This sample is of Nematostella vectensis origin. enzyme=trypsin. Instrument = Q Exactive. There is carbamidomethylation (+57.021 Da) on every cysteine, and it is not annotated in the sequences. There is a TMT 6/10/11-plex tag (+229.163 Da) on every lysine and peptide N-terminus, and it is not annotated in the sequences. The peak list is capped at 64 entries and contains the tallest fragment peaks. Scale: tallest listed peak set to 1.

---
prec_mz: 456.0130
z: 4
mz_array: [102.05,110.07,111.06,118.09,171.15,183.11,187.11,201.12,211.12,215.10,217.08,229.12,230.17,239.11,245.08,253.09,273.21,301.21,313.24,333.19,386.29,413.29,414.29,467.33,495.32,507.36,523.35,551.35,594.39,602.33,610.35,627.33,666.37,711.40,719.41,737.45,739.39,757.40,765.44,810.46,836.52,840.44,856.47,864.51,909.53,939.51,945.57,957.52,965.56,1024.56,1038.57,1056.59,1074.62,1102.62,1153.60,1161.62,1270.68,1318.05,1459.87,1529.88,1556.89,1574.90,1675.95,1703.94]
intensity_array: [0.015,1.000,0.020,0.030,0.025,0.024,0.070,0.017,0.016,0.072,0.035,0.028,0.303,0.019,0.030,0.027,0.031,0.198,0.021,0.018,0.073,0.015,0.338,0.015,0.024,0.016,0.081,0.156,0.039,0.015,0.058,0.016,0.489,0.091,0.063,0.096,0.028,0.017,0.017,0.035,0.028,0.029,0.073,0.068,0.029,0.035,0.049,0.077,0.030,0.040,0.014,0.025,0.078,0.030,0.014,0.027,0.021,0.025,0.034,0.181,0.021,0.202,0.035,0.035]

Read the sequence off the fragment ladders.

In neutral form, the 4+ precursor at m/z 456.0130 has a mass of 1820.023 Da.

Take water plus a proton (19.018) as the start and read the y series from the C-terminus:
y1 118.09: +99.07 = V
y? 719.41: +601.32 = an unresolved gap
y? 856.47: +137.06 = H
y? 957.52: +101.05 = T
y? 1056.59: +99.07 = V
y? 1270.68: +214.09 = possibly D + V
From the last y ion to the whole peptide (MH+): 550.35 = an unresolved gap

b ions in order from the N-terminus, measured from a proton (1.007):
b1 301.21: +300.20 = A with the terminal +229.16
b2 414.29: +113.08 = L/I
b3 551.35: +137.06 = H
b4 666.37: +115.02 = D
b5 765.44: +99.07 = V
b6 864.51: +99.07 = V
b7 965.56: +101.05 = T
b8 1102.62: +137.06 = H
b9 1459.87: +357.25 = K(+229.16)
b10 1574.90: +115.03 = D
b11 1703.94: +129.04 = E
Gap from the last b ion to MH+ - H2O: 99.08 = V

AIHDVVTHKDEV matches; calculated mass 1820.020 Da. The mass differences alone cannot distinguish L from I.

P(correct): 0.99
Annotated peaks: E immonium = 102.05; H immonium = 110.07; y1+ = 118.09; internal-VT-H2O = 183.11; internal-DV-CO = 187.11; internal-VT = 201.12; internal-TH-CO = 211.12; internal-DV = 215.10; internal-DE-CO = 217.08; y2-H2O+ = 229.12; cleaved tag = 230.17; internal-TH = 239.11; internal-DE = 245.08; internal-HD = 253.09; a1+ = 273.21; b1+ = 301.21; a2+ = 386.29; b2+ = 414.29; internal-HK-CO = 467.33; internal-HK = 495.32; a3+ = 523.35; b3+ = 551.35; internal-KDE = 602.33; internal-HKD = 610.35; y9-NH3++ = 627.33; b4+ = 666.37; internal-THKD = 711.40; y4+ = 719.41; a5+ = 737.45; internal-HKDE = 739.39; b5+ = 765.44; a6+ = 836.52; y5+ = 856.47; b6+ = 864.51; y6-H2O+ = 939.51; y6+ = 957.52; b7+ = 965.56; y7-H2O+ = 1038.57; y7+ = 1056.59; a8+ = 1074.62; b8+ = 1102.62; y9+ = 1270.68; b9+ = 1459.87; b10-H2O+ = 1556.89; b10+ = 1574.90; a11+ = 1675.95; b11+ = 1703.94